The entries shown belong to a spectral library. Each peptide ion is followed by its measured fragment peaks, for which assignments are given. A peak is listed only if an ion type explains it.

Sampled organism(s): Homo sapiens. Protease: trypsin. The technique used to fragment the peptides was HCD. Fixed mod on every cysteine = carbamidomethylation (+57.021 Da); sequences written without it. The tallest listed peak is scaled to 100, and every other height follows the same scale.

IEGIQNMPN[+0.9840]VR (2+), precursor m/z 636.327
(101.07,14) "imm(Q)"
(102.06,9) "imm(E)"
(143.12,23) "internal GI-CO"
(158.09,9) "y1-NH3"
(159.08,6) "internal EG-CO"
(171.11,10) "internal GI"
(175.12,59) "y1"
(187.07,7) "internal EG"
(213.09,8) "internal PN[+0.9840]"
(215.14,40) "a2"
(242.15,6) "internal IQ"
(243.11,8) "internal QN"
(243.13,35) "b2"
(274.19,100) "y2"
(299.17,6) "internal GIQ"
(300.16,49) "b3"
(469.24,7) "y4-NH3"
(486.27,31) "y4"
(617.31,12) "y5"
(731.35,27) "y6"
(842.39,14) "y7-NH3"
(859.41,33) "y7"
(1029.51,24) "y9"
(1158.56,6) "y10"
How sure: 99%

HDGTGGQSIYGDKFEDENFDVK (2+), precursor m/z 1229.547
(110.07,51) "imm(H)"
(120.08,8) "imm(F)"
(129.10,18) "y1-H2O"
(130.09,10) "y1-NH3"
(147.11,20) "y1"
(246.18,56) "y2"
(253.09,100) "b2"
(292.10,14) "b3-H2O"
(310.11,17) "b3"
(361.21,30) "y3"
(377.15,11) "internal NFD"
(383.16,7) "a4"
(392.14,7) "internal FED"
(393.15,21) "b4-H2O"
(411.16,22) "b4"
(450.17,9) "b5-H2O"
(468.18,16) "b5"
(506.19,9) "internal DENF"
(508.28,23) "y4"
(525.20,17) "b6"
(622.32,34) "y5"
(635.25,7) "b7-H2O"
(653.26,39) "b7"
(722.28,19) "b8-H2O"
(733.35,7) "y6-H2O"
(740.29,34) "b8"
(751.36,31) "y6"
(825.38,22) "a9"
(835.37,34) "b9-H2O"
(836.35,14) "b9-NH3"
(853.38,46) "b9"
(854.36,22) "b16²⁺"
(866.39,19) "y7"
How sure: 99%

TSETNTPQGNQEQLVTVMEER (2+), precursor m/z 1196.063
(171.08,13) "b2-H2O"
(175.12,20) "y1"
(189.09,8) "b2"
(198.12,6) "internal PQ-CO"
(216.10,22) "internal TN"
(226.12,18) "internal PQ"
(283.14,7) "internal PQG"
(299.13,10) "internal TNT-H2O"
(300.12,21) "b3-H2O"
(304.16,30) "y2"
(317.15,11) "internal TNT"
(318.13,10) "b3"
(397.18,10) "internal PQGN"
(401.17,14) "b4-H2O"
(419.18,10) "b4"
(433.20,27) "y3"
(515.21,14) "b5-H2O"
(525.24,13) "internal PQGNQ"
(533.22,10) "b5"
(547.21,7) "y4-NH3"
(564.24,68) "y4"
(616.25,15) "b6-H2O"
(617.24,11) "b6-NH3"
(634.26,16) "b6"
(663.31,28) "y5"
(764.36,100) "y6"
(863.43,41) "y7"
(879.43,28) "y15²⁺"
(976.51,31) "y8"
How sure: 99%